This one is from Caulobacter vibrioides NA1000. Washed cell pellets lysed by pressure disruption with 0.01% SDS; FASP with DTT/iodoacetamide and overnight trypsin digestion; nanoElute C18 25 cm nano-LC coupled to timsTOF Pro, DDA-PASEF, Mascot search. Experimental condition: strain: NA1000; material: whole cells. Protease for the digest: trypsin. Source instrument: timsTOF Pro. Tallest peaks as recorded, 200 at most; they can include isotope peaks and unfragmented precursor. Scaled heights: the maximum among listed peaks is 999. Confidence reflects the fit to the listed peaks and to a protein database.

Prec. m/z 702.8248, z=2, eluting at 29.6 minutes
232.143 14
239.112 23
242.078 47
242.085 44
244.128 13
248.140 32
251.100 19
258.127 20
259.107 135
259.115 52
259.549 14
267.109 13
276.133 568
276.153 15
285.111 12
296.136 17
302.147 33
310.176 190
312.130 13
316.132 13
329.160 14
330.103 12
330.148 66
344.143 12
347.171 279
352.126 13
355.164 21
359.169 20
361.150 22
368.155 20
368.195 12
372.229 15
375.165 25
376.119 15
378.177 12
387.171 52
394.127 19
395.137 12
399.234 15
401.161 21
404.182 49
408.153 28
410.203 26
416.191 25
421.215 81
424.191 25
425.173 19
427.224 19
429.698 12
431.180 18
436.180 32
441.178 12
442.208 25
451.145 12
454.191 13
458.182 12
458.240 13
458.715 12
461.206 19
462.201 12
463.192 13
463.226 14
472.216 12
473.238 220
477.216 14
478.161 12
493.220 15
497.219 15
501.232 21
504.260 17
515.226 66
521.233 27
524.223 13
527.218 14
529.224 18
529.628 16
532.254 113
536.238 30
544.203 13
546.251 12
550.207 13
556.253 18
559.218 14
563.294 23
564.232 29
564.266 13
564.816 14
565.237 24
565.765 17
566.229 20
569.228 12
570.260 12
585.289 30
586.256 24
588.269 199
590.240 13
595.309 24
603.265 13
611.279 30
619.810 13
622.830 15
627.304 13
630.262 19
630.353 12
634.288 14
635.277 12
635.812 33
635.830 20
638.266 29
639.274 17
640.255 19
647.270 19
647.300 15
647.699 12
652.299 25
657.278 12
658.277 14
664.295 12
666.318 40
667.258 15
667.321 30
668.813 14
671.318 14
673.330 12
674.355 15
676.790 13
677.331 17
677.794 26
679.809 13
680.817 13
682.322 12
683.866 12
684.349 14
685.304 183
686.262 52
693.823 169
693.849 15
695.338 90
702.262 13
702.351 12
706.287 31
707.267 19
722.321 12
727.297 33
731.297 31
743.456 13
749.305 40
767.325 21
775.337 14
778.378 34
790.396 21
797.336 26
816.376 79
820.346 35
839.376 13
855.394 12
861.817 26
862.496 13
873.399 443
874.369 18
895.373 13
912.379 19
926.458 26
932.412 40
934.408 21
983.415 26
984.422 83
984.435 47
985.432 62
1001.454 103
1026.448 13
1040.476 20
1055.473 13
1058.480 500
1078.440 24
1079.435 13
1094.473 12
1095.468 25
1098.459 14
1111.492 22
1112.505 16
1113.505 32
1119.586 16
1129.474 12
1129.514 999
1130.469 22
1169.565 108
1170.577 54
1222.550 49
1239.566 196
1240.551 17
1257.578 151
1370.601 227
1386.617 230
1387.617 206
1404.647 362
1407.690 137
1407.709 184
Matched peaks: {"310.176": "y2 +YK", "473.238": "y3 +Y", "588.269": "y4 +D", "816.376": "y6 +ID", "873.399": "y7 +G", "1001.454": "y8 +Q", "501.232": "y8^2", "1058.480": "y9 +G", "1129.514": "y10 +A", "1257.578": "y11 +Q", "276.133": "b2 +FQ", "347.171": "b3 +A", "532.254": "b5 +GQ", "932.412": "b9", "1095.468": "b10 +Y", "570.260": "y4-H2O", "686.262": "y5-NH3", "855.394": "y7-H2O", "984.435": "y8-NH3", "1040.476": "y9-H2O", "521.233": "y9-NH3^2", "1111.492": "y10-H2O", "556.253": "y10-H2O^2", "1239.566": "y11-H2O", "1240.551": "y11-NH3", "258.127": "b2-H2O", "259.107": "b2-NH3", "329.160": "b3-H2O", "330.148": "b3-NH3", "387.171": "b4-NH3", "515.226": "b5-NH3", "684.349": "b7-H2O", "1078.440": "b10-NH3", "248.140": "a2", "504.260": "a5", "693.823": "precursor-H2O^2", "1404.647": "precursor", "344.143": "int. IDD", "1079.435": "b10-NH3 13C", "1112.505": "y10-H2O 13C"}
Best candidate: FQAGQGIDDYYK
Est. probability: 99%
Modifications: none
Chemical formula: C64H89N15O21
Theoretical neutral mass: 1403.6357 Da
Precursor mass error: -0.5 ppm
Source protein: TonB-dependent receptor (CCNA_01042, A0A0H3C705)
Termini: one end was not made by the enzyme
Stretches of unproven order: I7-D8, Y11-K12